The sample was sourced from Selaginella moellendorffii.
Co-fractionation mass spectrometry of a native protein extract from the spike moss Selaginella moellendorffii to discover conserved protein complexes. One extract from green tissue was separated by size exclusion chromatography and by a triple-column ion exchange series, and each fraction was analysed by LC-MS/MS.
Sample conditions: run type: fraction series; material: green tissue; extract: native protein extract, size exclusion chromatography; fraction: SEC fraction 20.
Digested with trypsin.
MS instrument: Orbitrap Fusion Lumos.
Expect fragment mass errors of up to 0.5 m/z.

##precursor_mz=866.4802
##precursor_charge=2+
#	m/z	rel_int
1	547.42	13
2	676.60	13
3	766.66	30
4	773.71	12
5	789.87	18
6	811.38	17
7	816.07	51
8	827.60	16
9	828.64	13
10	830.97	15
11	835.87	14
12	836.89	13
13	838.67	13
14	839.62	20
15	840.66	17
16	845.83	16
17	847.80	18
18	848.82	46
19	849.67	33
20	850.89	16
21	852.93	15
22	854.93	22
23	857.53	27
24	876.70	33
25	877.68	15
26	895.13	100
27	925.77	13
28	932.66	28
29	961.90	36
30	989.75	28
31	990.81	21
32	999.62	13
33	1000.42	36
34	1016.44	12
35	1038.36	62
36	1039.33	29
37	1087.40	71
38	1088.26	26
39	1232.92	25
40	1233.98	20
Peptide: LSWLNEISLESISLK (confidence 0.99)
PTMs: none
Calculated monoisotopic mass: 1730.9455 Da
Bond coverage: 7 of 14
Species: Selaginella moellendorffii
Peak assignments: y5 = 547.42, y6 = 676.60, y7 = 789.87, y8 = 876.70, y9 = 989.75, y11 = 1232.92, y13^2 = 766.66, b7-H2O = 838.67, b7-NH3 = 839.62, b8-H2O = 925.77, p-H2O^2 = 857.53, y8 13C = 877.68, y9 13C = 990.81, y11 13C = 1233.98